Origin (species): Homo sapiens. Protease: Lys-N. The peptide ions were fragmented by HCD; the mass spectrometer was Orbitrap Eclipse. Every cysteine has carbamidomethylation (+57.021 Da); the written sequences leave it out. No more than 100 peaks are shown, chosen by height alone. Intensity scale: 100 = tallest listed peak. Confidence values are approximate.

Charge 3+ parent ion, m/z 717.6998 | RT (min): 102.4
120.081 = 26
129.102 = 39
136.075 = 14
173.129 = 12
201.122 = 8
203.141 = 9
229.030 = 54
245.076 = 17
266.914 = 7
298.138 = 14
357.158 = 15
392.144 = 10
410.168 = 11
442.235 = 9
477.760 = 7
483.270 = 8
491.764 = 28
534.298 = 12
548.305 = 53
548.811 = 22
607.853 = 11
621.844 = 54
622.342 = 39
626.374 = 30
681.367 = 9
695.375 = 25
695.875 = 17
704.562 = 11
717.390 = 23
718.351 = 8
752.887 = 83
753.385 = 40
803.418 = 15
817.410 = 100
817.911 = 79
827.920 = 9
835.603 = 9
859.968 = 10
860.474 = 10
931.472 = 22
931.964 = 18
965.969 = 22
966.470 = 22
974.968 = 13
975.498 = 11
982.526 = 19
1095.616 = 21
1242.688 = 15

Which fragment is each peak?
203.14 y2 +IA, 626.37 b6, 442.24 b8^2+ +PC, 982.53 b9 +V, 491.76 b9^2+, 1095.62 b10 +L, 548.31 b10^2+, 1242.69 b11 +F, 621.84 b11^2+, 695.38 b12^2+ +F, 752.89 b13^2+ +D, 817.41 b14^2+ +E, 931.47 b16^2+ +LD, 974.97 b17^2+ +S, 965.97 b17-H2O^2+, 173.13 int SI-CO, 201.12 int SI, 245.08 int DE, 357.16 int PCV, 392.14 int FDE, 120.08 immonium F, 548.81 b10^2+ 13C, 622.34 b11^2+ 13C, 695.88 b12^2+ 13C, 753.39 b13^2+ 13C, 817.91 b14^2+ 13C, 966.47 b17-H2O^2+ 13C

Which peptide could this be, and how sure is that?
KARQAAPCVLFFDELDSIA
Reliability: confident